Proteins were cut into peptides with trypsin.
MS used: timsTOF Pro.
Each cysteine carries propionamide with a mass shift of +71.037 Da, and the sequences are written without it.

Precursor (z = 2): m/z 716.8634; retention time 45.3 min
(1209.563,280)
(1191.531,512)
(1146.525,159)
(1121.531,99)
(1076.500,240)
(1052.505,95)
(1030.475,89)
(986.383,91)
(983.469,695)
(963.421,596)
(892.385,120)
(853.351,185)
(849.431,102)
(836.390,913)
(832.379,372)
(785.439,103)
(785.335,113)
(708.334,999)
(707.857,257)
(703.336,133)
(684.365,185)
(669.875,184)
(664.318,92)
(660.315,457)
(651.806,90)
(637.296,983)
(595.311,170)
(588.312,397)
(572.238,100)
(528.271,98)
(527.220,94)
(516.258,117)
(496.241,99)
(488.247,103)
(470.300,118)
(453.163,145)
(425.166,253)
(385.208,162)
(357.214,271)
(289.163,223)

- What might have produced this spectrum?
  IKDIMEDAIDNR
How sure: very high, 99%

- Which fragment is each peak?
  y(2) 289.16 | y(5) 588.31 | y(6) 703.34 | y(7) 832.38 | y(8) 963.42 | y(9) 1076.50 | y(10) 1191.53 | y(11) 2+ 660.32 | b(3) 357.21 | b(4) 470.30 | y(11)-NH3 2+ 651.81 | prec-H2O 2+ 707.86